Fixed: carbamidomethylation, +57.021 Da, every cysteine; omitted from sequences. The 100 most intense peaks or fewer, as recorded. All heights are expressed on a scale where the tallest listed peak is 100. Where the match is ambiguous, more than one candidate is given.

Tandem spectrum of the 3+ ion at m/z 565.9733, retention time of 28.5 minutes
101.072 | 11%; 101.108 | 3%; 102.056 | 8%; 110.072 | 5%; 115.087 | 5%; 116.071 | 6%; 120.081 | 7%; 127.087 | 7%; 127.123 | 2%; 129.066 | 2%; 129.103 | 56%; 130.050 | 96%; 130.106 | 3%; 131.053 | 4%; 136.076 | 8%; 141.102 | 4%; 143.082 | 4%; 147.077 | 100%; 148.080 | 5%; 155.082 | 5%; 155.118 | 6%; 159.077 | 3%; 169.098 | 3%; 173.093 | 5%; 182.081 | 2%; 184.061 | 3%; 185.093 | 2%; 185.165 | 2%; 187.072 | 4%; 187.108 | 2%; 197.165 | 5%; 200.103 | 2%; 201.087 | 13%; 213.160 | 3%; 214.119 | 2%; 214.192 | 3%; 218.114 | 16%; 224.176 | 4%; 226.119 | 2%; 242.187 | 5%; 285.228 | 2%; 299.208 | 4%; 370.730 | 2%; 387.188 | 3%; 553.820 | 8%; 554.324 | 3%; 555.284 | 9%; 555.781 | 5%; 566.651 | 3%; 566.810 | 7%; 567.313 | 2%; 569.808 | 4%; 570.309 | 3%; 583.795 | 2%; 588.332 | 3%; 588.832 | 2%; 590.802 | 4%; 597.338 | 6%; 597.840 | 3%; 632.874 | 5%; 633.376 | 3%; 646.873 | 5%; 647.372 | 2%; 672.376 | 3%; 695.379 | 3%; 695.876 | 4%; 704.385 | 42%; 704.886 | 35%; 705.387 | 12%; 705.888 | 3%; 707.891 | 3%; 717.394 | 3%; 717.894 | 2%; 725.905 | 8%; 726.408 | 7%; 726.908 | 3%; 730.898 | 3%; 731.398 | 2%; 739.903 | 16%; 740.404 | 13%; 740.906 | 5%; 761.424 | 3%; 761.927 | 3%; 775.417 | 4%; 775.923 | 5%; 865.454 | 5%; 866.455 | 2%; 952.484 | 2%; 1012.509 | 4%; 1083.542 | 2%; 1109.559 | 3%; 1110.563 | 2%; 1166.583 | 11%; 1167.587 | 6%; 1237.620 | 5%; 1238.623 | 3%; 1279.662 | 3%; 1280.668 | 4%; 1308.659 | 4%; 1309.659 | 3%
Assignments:
147.077,y1 +Q
218.114,y2 +A
242.187,b2 +KL
299.208,b3 +G
553.820,b10(2+)
597.338,b11(2+) +S
646.873,b12(2+) +V
704.385,b13(2+) +D
739.903,b14(2+) +A
775.417,b15(2+) +A
129.066,y1-H2O
130.050,y1-NH3
200.103,y2-H2O
201.087,y2-NH3
224.176,b2-H2O
141.102,b3-H2O(2+)
588.332,b11-H2O(2+)
695.379,b13-H2O(2+)
695.876,b13-NH3(2+)
730.898,b14-H2O(2+)
101.108,a1
214.192,a2
115.087,int. AA-CO
127.087,int. GP-CO
143.082,int. AA
155.082,int. GP
159.077,int. DA-CO
169.098,int. SV-H2O
187.072,int. DA
187.108,int. SV
101.072,immonium Q
131.053,y1-NH3+i
148.080,y1+i
554.324,b10(2+)+i
588.832,b11-H2O(2+)+i
597.840,b11(2+)+i
647.372,b12(2+)+i
704.886,b13(2+)+i
705.387,b13(2+)+2i
705.888,b13(2+)+3i
731.398,b14-H2O(2+)+i
740.404,b14(2+)+i
740.906,b14(2+)+2i
775.923,b15(2+)+i
Plausible peptides:
- KLGPPTQRLDSVDAAQ (confident)
Elemental formula: C72H122N22O25; Calculated monoisotopic mass: 1694.8951 Da; Mass error: +1.7 ppm; Backbone bonds with an ion: 8 of 15; Observed mass: 1694.898 Da; Stretches of unproven order: K1-L2, P4-D10

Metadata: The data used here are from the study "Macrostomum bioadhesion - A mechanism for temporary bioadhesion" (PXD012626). Organism: Macrostomum lignano. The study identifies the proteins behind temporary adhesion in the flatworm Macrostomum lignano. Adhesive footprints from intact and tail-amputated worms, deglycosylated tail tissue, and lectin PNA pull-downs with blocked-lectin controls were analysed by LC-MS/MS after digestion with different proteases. Sample conditions: strain: DV1; material: tail tissue; extract: deglycosylated. The peptides come from proteins digested with Lys-N. Measured on Q Exactive (HCD).